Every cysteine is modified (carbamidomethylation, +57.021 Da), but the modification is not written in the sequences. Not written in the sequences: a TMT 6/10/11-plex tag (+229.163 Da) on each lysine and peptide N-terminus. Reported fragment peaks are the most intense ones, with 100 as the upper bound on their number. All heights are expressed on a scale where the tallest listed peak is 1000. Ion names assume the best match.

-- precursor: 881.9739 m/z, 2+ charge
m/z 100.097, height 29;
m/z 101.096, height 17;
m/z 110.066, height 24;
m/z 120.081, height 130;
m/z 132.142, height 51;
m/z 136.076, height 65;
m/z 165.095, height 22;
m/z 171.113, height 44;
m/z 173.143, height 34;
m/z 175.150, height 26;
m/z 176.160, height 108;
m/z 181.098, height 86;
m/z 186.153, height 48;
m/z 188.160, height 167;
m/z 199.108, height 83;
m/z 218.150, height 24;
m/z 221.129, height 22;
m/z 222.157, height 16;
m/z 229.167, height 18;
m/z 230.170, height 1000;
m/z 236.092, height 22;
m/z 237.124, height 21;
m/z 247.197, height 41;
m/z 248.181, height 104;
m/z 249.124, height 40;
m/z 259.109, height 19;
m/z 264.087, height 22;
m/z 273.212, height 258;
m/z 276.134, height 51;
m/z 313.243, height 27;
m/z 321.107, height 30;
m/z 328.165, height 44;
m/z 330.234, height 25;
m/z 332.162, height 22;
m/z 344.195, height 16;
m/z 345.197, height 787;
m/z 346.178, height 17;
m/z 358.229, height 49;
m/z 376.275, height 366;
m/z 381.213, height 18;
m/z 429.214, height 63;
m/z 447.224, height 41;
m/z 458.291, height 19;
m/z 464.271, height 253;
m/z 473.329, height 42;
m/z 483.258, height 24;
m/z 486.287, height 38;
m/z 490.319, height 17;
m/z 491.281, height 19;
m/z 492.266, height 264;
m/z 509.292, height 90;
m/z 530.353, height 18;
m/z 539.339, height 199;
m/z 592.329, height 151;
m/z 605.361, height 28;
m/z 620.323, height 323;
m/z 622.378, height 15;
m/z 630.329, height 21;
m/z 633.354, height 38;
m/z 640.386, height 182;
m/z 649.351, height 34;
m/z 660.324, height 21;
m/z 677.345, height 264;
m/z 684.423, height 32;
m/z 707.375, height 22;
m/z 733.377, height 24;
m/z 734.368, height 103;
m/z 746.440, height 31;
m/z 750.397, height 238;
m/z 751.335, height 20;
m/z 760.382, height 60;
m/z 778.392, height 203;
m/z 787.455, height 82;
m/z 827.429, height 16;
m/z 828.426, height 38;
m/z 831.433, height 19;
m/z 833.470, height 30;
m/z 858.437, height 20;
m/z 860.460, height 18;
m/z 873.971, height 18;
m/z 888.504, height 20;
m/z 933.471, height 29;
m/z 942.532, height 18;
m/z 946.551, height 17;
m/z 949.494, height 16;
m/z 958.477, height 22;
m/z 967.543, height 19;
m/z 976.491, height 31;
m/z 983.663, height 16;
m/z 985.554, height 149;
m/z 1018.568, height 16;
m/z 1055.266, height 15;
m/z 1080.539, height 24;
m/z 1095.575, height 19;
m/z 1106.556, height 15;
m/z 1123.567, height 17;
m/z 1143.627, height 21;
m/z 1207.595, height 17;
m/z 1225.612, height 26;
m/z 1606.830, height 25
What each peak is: {"immonium F": 120.081, "immonium Y": 136.076, "int. TP-CO": 171.113, "int. TP-H2O": 181.098, "int. TP": 199.108, "int. TF-CO": 221.129, "intact tag": 230.170, "int. TF": 249.124, "int. FQ": 276.134, "int. PTF-H2O": 328.165, "b1": 345.197, "int. PTF": 346.178, "y1": 376.275, "int. TPTF": 447.224, "a2": 464.271, "b2": 492.266, "y2": 539.339, "a3": 592.329, "b3": 620.323, "y3-H2O": 622.378, "y3": 640.386, "a4": 649.351, "b4-NH3": 660.324, "b4": 677.345, "a5": 750.397, "b5-H2O": 760.382, "b5": 778.392, "y4": 787.455, "y5": 888.504, "b7-H2O": 958.477, "y6-H2O": 967.543, "b7": 976.491, "y6": 985.554, "b8": 1123.567, "y8": 1143.627}
Best candidate: DFQGTPTFTYK (prob. 99%)
PTMs: only the fixed ones
Precursor mass error: -0.6 ppm
Intensity explained: 70%
Backbone bonds with an ion: 10 of 10
Source protein: Syntaxin-binding protein 2 (STXBP2, Q15833)
Protein positions: 90-100

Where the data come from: Organism: Homo sapiens. The sample: material: secretome (cell culture supernatant). Digestion of the proteins employed trypsin. MS used: Q Exactive.